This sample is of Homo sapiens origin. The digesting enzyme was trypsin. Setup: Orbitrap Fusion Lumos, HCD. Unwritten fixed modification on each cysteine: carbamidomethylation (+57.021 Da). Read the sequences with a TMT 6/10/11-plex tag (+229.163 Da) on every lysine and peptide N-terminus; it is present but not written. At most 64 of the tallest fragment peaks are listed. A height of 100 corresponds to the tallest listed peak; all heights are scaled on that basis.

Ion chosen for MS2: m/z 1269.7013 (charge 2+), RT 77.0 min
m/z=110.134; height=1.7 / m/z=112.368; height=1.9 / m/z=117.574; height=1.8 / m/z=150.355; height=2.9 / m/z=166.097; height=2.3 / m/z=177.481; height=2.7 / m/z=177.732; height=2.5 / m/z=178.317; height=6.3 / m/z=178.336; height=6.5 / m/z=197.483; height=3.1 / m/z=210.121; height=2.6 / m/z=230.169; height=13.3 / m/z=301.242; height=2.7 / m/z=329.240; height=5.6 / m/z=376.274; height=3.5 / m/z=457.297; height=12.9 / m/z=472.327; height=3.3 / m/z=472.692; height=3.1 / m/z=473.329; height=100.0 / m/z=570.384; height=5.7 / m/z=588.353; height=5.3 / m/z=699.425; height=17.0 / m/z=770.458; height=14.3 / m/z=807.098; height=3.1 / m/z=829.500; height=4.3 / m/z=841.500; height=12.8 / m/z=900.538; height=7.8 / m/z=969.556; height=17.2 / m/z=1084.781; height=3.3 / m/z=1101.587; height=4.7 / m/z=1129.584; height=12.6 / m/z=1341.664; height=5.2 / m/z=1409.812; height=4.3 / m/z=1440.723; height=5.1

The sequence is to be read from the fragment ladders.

The precursor at m/z 1269.7013, charge 2+, has a neutral mass of 2537.388 Da.

With water plus a proton (19.018) as the starting point, the y ladder from the C-terminus reads:
y1 376.274: +357.256 = K(+229.16)
y2 473.329: +97.055 = P
y3 588.353: +115.024 = D
y5 829.500: +241.147 = perhaps L/I + Q (order unknown)
y6 900.538: +71.038 = A
y? 1409.812: +509.274 = residues not identified by this step
From the last y ion to the whole peptide (MH+): 1128.58 = residues not identified by this step

In the b series, reading runs from the N-terminus and begins at a proton (1.007):
b1 329.240: +328.233 = V with the terminal +229.16
b2 457.297: +128.057 = Q
b3 570.384: +113.087 = L/I
b4 699.425: +129.041 = E
b5 770.458: +71.033 = A
b6 841.500: +71.042 = A
b7 969.556: +128.056 = Q
b8 1129.584: +160.028 = C(+57.02)
b10 1341.664: +212.080 = perhaps D + P (order unknown)
b11 1440.723: +99.059 = V

Between the cleavages of b 1440.723 and y 900.538, by the precursor mass: 198.14 = a mass that would fit V + V

So far the sequence reads VQLEAAQC{212.080}V{198.14}A{241.147}DPK, with masses in place of the unread parts. Mass does not tell L from I, so L stands for either.

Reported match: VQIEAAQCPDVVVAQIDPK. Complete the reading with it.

PD weighs 212.080, for the gap of 212.080.
VV weighs 198.137, for the gap of 198.14.
QI weighs 241.143, for the gap of 241.147.
Its calculated mass is 2537.393 Da, and the precursor gives 2537.388.

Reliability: 99%
Ions assigned:
m/z 473.329: y2
m/z 969.556: b7
m/z 699.425: b4
m/z 770.458: b5
m/z 230.169: intact tag
m/z 457.297: b2
m/z 841.500: b6
m/z 1129.584: b8
m/z 900.538: y6
m/z 570.384: b3
m/z 329.240: b1
m/z 588.353: y3
m/z 1341.664: b10
m/z 1440.723: b11
m/z 1101.587: a8
m/z 1409.812: y11
m/z 829.500: y5
m/z 376.274: y1
m/z 301.242: a1